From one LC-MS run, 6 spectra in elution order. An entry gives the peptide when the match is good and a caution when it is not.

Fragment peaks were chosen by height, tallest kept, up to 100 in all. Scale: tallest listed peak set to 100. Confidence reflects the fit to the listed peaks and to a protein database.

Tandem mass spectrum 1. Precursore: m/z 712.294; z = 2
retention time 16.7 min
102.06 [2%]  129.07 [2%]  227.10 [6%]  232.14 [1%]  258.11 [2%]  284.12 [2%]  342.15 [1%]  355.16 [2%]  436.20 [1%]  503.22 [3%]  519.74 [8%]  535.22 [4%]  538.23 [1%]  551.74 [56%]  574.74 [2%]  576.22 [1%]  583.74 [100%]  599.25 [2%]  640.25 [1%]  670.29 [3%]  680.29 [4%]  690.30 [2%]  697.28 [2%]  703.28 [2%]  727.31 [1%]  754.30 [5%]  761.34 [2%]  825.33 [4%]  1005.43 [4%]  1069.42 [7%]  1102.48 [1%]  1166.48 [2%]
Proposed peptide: AGEPPM(ox)AGGGMGM(diox)GR (prob. 0.45) or AGEPPM(ox)AGGGM(diox)GMGR (prob. 0.40)
The doubt is over which residue is modified.
Protein: T-complex protein 1 subunit eta (CCT7, Q9VHL2) | Species: Drosophila melanogaster
Ion assignments (first sequence): 102.06 is imm E | 129.07 is b2 | 227.10 is int(EP) | 232.14 is y2 | 258.11 is b3 | 284.12 is int(GEP) | 342.15 is int(PPM(ox)) | 355.16 is b4 | 503.22 is y11-CH4SO 2+ | 535.22 is y11 2+ | 551.74 is y12-CH4SO 2+ | 583.74 is y12 2+ | 599.25 is b6 | 640.25 is y6 | 670.29 is b7 | 680.29 is precursor-CH4SO 2+ | 697.28 is y7 | 703.28 is precursor-H2O 2+ | 727.31 is b8 | 754.30 is y8 | 825.33 is y9 | 1005.43 is y11-CH4SO | 1069.42 is y11 | 1102.48 is y12-CH4SO | 1166.48 is y12

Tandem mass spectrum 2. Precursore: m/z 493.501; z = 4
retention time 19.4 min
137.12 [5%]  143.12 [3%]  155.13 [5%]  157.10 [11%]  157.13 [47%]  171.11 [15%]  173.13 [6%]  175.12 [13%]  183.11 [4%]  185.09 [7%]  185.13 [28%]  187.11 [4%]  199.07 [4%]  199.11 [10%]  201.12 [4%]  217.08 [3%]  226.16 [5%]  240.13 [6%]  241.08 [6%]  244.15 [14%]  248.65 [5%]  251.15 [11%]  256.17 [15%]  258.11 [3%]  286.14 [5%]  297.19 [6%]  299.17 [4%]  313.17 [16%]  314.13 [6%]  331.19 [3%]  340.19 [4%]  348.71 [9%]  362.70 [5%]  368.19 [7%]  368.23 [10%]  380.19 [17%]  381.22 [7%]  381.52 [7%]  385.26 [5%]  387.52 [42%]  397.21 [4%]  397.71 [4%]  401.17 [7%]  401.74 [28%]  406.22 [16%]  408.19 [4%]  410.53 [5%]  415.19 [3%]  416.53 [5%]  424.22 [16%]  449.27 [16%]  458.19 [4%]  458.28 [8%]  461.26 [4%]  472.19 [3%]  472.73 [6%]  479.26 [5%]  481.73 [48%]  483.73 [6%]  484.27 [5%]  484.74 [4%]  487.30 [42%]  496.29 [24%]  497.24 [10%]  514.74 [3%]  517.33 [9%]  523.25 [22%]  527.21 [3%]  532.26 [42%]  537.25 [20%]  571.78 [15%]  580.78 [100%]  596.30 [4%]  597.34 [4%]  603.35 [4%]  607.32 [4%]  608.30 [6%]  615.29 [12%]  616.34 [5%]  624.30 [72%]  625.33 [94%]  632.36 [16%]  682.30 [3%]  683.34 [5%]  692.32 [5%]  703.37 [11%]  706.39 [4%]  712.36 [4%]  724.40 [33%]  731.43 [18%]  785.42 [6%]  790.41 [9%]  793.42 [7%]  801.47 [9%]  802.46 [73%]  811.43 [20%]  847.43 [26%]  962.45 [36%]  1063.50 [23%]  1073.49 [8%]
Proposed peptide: KPAAQEVSPTN(deam)GSSEPSKR (prob. 0.99)
Modified residues: deamidation on N11 | Calculated mass: 1969.9705 Da | Residues the ladder does not order: K1-P2, P16-K18
Ion assignments: 157.10 is int(SP-CO) | 171.11 is int(PT-CO) | 175.12 is y1 | 185.09 is int(SP) | 187.11 is int(VS) | 199.07 is int(TN(deam)-H2O) | 199.11 is int(PT) | 217.08 is int(TN(deam)) | 226.16 is b2 | 240.13 is b5-NH3 2+ | 244.15 is y4 2+ | 248.65 is b5 2+ | 258.11 is int(QE) | 286.14 is int(SPT) | 297.19 is b3 | 313.17 is b6 2+ | 314.13 is int(PTN(deam)) | 362.70 is b7 2+ | 368.19 is int(PAAQ) | 368.23 is b4 | 387.52 is y11 3+ | 397.21 is b8-H2O 2+ | 397.71 is b8-NH3 2+ | 401.17 is int(SPTN(deam)) | 406.22 is b8 2+ | 416.53 is y12 3+ | 424.22 is y8 2+ | 458.19 is int(PTN(deam)GS) | 472.73 is y9-H2O 2+ | 479.26 is b5-NH3 | 481.73 is y9 2+ | 487.30 is y4 | 496.29 is b5 | 497.24 is int(PAAQE) | 523.25 is y10-H2O 2+ | 532.26 is y10 2+ | 571.78 is y11-H2O 2+ | 580.78 is y11 2+ | 596.30 is int(PAAQEV) | 597.34 is a6 | 607.32 is b6-H2O | 608.30 is b6-NH3 | 615.29 is y12-H2O 2+ | 616.34 is y5 | 624.30 is y12 2+ | 625.33 is b6 | 703.37 is y6 | 706.39 is b7-H2O | 724.40 is b7 | 790.41 is y7 | 793.42 is b8-H2O | 811.43 is b8 | 847.43 is y8 | 962.45 is y9 | 1063.50 is y10

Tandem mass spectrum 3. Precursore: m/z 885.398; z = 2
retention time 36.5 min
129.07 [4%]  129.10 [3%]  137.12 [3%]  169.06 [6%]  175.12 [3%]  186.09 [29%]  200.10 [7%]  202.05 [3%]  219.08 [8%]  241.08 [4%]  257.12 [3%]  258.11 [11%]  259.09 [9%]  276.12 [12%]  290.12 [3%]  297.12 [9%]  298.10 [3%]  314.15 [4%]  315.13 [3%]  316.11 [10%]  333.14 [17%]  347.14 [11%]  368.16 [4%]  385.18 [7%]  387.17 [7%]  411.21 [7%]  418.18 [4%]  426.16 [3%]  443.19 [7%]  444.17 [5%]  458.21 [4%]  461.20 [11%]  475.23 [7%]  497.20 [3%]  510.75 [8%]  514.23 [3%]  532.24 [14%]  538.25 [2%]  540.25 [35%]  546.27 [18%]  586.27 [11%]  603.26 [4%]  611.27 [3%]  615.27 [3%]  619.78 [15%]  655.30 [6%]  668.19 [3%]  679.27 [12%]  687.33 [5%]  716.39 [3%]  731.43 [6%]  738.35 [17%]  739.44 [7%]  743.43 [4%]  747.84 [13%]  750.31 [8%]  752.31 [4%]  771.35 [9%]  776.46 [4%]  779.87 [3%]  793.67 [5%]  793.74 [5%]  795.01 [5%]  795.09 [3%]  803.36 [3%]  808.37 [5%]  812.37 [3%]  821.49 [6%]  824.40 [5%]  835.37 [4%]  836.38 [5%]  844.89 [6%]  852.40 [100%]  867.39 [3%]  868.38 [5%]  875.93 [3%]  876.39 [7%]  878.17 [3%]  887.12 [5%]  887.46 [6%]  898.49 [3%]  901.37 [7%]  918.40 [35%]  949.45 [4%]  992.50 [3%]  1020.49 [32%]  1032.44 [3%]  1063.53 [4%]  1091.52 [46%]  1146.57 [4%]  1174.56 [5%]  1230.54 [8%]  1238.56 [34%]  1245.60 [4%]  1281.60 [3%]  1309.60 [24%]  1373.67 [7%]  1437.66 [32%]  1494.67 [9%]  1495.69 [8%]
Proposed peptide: no confident match

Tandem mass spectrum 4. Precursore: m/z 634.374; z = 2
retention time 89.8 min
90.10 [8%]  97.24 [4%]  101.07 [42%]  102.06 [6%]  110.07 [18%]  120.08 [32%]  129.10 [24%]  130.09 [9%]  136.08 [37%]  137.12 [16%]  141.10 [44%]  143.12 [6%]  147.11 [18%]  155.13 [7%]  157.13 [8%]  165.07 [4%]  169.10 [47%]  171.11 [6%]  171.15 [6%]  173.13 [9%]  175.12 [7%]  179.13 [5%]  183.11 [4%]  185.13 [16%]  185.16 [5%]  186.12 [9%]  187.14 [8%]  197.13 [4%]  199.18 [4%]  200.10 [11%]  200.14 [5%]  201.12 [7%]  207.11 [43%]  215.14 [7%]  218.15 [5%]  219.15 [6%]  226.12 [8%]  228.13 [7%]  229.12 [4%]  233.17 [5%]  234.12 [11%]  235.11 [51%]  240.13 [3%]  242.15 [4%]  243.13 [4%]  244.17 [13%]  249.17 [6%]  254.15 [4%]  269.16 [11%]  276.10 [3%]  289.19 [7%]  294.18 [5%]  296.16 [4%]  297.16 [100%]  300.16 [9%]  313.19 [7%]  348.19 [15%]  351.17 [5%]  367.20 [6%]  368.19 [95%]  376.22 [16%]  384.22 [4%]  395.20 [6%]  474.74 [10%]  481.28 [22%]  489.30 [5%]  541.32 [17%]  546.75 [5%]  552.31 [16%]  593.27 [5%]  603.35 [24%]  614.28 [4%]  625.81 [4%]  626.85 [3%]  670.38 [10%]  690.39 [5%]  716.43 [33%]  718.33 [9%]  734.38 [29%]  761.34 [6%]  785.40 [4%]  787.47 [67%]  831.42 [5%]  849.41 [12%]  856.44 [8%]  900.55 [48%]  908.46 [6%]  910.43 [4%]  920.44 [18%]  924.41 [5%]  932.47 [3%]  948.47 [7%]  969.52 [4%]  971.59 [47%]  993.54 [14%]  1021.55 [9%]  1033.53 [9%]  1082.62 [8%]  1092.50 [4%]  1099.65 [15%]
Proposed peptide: (+26)-AAQALAINISAAK (prob. 0.90)
Modified residues: an acetaldehyde adduct on the N-terminus | Calculated mass: 1266.7296 Da | Protein: Chaperonin containing TCP1 subunit 6 (CCT6, Q9VXQ5) | Species: Drosophila melanogaster | Residues the ladder does not order: A1-A2
Ion assignments: 101.07 is imm Q | 129.10 is y1-H2O | 130.09 is y1-NH3 | 141.10 is a2 | 147.11 is y1 | 157.13 is int(AL-CO) | 169.10 is b2 | 185.13 is int(AL) | 200.10 is int(AQ) | 200.14 is y2-H2O | 201.12 is y2-NH3 | 218.15 is y2 | 228.13 is int(IN) | 269.16 is a3 | 289.19 is y3 | 297.16 is b3 | 313.19 is int(QAL) | 351.17 is b4-NH3 | 368.19 is b4 | 376.22 is y4 | 384.22 is int(AQAL) | 481.28 is b5 | 489.30 is y5 | 541.32 is y11-H2O 2+ | 552.31 is b6 | 603.35 is y6 | 716.43 is y7 | 787.47 is y8 | 900.55 is y9 | 971.59 is y10 | 1082.62 is y11-NH3 | 1099.65 is y11

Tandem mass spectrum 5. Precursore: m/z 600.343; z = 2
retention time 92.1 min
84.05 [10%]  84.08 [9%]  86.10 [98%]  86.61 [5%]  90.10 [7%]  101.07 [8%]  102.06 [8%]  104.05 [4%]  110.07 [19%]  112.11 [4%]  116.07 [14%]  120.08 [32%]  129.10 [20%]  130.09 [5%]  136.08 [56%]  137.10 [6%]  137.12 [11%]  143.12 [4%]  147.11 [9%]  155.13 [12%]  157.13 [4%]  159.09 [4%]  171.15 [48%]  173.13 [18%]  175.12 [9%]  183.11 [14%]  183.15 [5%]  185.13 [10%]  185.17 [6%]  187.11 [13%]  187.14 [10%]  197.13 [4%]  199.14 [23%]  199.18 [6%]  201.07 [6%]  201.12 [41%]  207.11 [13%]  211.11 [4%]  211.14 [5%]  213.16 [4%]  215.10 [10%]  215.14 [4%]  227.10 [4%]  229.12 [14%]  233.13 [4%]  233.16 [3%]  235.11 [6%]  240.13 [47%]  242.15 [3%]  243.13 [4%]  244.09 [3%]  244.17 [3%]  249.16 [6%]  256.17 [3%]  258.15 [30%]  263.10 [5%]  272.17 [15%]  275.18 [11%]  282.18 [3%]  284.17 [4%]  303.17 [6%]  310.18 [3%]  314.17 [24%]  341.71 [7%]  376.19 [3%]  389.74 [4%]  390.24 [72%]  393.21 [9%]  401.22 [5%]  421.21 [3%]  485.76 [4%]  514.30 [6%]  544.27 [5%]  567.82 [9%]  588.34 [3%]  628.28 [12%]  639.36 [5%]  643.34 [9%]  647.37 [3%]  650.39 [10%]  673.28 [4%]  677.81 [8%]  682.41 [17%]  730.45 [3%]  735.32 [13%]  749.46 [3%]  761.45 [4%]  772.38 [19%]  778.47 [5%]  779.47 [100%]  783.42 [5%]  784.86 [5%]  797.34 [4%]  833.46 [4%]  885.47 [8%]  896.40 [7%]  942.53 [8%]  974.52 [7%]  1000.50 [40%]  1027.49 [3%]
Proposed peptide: unknown

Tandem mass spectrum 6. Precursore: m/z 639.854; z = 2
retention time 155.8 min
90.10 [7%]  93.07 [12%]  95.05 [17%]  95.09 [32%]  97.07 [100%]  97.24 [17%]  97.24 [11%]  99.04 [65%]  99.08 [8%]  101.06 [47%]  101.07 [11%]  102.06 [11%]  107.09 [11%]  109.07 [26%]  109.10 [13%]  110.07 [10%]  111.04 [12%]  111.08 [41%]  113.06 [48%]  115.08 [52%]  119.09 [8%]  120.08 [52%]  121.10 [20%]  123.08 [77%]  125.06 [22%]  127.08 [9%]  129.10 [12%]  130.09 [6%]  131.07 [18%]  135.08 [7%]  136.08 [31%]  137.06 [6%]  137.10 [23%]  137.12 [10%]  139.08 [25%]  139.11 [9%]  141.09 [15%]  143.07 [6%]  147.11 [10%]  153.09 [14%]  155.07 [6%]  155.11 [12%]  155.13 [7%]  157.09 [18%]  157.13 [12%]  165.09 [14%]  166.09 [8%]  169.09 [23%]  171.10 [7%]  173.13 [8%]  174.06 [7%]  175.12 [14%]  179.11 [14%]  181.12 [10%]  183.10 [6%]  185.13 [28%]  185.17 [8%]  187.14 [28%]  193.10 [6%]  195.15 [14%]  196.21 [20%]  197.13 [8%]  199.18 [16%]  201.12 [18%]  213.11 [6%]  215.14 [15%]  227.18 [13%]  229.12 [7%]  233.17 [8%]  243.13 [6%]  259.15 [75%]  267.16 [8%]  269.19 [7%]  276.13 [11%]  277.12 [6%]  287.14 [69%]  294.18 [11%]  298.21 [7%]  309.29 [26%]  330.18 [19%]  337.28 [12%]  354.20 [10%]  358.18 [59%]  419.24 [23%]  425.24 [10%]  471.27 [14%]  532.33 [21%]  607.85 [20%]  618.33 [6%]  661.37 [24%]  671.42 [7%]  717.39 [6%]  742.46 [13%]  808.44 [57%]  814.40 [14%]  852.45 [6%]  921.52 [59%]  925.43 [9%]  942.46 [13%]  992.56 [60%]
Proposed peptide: (+26)-M(ox)LALFELPFR (prob. 0.90)
Modified residues: an acetaldehyde adduct on the N-terminus and oxidation on M1 | Calculated mass: 1277.6842 Da | Protein: Adipocyte plasma membrane-associated protein Hemomucin (Hmu, Q9VB46) | Species: Drosophila melanogaster | Residues the ladder does not order: P8-F9
Ion assignments: 102.06 is imm E | 120.08 is imm F | 174.06 is b1 | 175.12 is y1 | 259.15 is a2 | 287.14 is b2 | 294.18 is b3-CH4SO | 298.21 is int(LAL) | 330.18 is a3 | 358.18 is b3 | 419.24 is y3 | 471.27 is b4 | 532.33 is y4 | 607.85 is precursor-CH4SO 2+ | 618.33 is b5 | 661.37 is y5 | 808.44 is y6 | 921.52 is y7 | 992.56 is y8

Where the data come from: The analysed material came from Drosophila melanogaster. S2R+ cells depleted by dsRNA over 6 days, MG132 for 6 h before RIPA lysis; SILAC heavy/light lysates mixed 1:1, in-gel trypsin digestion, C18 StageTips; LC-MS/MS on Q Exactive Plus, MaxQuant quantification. Experimental condition: strain: S2R+; material: cells; silac mix: Hakai knockdown (heavy) vs lacZ control knockdown (light), forward. The enzyme used for digestion was trypsin. Instrument = Q Exactive Plus; fragmentation = HCD.